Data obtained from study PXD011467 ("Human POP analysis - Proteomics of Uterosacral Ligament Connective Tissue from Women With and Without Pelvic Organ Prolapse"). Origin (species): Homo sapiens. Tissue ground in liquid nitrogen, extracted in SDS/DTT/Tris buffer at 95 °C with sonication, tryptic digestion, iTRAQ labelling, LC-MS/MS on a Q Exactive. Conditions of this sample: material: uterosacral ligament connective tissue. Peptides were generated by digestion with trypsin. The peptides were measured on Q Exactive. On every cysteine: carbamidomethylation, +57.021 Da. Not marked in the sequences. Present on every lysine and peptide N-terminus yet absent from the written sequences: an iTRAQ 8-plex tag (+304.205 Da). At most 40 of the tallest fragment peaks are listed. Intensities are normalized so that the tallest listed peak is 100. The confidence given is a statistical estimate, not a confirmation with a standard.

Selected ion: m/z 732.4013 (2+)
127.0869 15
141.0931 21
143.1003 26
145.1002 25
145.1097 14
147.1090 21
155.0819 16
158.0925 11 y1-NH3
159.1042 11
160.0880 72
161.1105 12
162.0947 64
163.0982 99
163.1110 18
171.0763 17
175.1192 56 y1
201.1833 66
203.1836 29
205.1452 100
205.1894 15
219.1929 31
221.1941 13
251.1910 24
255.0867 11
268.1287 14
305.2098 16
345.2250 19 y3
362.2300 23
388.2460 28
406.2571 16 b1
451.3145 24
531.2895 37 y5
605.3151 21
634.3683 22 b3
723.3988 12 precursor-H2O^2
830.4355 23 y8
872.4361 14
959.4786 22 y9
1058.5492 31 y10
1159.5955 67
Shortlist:
  TVEVAEGEAVR: 0.99
Mods: only the fixed ones | Formula: C55[13C]7H106N17[15N]O22 | Calculated monoisotopic mass: 1462.7934 Da | Precursor error: -3.7 ppm | Share of listed intensity explained: 21% | Bond coverage: 6 of 10 | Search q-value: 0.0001 | Organism: Homo sapiens | Order taken from the database: V4-E6, G7-E8, A9-V10